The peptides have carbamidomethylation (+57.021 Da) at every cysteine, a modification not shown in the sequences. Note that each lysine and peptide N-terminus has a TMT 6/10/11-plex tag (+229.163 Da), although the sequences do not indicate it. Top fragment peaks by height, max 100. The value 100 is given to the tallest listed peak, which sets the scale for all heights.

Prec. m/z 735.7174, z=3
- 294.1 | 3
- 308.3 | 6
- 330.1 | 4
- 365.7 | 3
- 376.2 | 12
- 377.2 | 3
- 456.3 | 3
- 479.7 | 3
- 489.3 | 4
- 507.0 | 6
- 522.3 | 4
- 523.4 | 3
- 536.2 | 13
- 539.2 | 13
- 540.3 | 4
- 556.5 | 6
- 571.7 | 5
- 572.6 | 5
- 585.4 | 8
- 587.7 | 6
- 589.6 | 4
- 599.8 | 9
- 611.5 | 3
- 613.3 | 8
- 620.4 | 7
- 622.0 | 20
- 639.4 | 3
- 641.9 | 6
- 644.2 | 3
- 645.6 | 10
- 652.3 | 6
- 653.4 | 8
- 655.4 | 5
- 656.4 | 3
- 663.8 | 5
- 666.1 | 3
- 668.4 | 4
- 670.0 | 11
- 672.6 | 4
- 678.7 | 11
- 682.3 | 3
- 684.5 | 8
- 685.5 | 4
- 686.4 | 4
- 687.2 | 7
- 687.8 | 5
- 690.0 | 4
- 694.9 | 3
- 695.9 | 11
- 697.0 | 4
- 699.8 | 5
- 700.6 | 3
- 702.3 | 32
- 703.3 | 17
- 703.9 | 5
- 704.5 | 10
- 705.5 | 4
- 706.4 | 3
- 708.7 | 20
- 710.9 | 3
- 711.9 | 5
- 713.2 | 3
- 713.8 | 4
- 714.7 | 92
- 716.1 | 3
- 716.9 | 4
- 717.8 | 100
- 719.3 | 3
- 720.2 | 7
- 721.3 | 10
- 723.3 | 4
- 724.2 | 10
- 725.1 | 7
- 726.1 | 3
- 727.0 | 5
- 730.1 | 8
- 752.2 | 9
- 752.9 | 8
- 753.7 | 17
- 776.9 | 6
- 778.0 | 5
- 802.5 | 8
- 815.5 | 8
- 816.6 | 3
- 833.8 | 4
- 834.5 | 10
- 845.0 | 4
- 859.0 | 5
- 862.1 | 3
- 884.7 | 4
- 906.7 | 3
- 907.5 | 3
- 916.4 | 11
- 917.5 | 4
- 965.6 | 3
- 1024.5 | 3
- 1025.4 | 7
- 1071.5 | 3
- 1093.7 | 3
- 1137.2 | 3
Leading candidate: NRDDNNLAM(+15.99)TIYYK
Chance of being right: 99%
Could also be: none
Modifications: oxidation on M9
Precursor mass error: +0.1 ppm
Share of listed intensity explained: 18%
Cleavages seen: 6 of 13
Protein match: Translation initiation factor eIF2B subunit gamma (GCD1, P09032)
Location: 189-202
Precursor neutral mass: 2204.130 Da
What each peak is: 376.2 y1 | 377.2 y1 isotope | 536.2 b7++ | 539.2 y2 | 540.3 y2 isotope | 645.6 b9++ | 695.9 b10++ | 702.3 y3 | 703.3 y3 isotope | 752.2 b11++ | 916.4 y5 | 917.5 y5 isotope | 1071.5 b7

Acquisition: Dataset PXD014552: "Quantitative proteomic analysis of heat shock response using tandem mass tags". The sample was obtained from Saccharomyces cerevisiae. Sample conditions: run type: fraction series; method: TMT 2-plex, multinotch SPS-MS3, Orbitrap Fusion; fraction: super-fraction 5. Fragment tolerance: 0.5 m/z.